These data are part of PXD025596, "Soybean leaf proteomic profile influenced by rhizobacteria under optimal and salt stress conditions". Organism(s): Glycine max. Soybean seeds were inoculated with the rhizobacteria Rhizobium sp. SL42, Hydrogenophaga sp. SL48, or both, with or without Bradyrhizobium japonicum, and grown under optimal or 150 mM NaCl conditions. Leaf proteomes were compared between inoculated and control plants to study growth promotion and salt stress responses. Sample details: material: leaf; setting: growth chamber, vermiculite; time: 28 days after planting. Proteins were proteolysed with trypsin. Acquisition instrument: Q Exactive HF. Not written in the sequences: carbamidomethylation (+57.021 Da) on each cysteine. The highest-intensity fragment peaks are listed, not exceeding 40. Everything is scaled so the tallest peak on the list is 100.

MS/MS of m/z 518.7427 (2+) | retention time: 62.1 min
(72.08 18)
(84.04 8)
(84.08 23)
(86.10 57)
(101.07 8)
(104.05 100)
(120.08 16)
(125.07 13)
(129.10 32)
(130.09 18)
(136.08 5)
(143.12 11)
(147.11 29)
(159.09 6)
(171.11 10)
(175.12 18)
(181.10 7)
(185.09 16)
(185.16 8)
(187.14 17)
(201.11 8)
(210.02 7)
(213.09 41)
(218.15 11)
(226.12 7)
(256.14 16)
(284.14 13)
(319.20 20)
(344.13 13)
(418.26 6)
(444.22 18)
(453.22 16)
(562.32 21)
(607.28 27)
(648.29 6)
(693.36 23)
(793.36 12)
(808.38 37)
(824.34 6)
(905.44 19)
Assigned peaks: [(147.11, "y1"), (218.15, "y2"), (319.20, "y3"), (418.26, "y4"), (562.32, "y6"), (693.36, "y7"), (808.38, "y8"), (905.44, "y9"), (453.22, "y9^2"), (344.13, "b3"), (129.10, "y1-H2O"), (130.09, "y1-NH3"), (444.22, "y9-H2O^2"), (201.11, "a2"), (185.09, "internal PD-CO"), (213.09, "internal PD"), (72.08, "imm(V)"), (84.08, "imm(K-NH3)"), (104.05, "imm(M)")]
Interpretation: MPDMGSVTAK (0.99)
Elemental formula: C42H73N11O15S2
Theoretical neutral mass: 1035.4729 Da
Precursor mass error: -2.0 ppm
Intensity explained: 63%
Bonds covered: 8 of 9
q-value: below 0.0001
Neutral mass: 1035.471 Da
Residues whose order the peaks leave open: G5-S6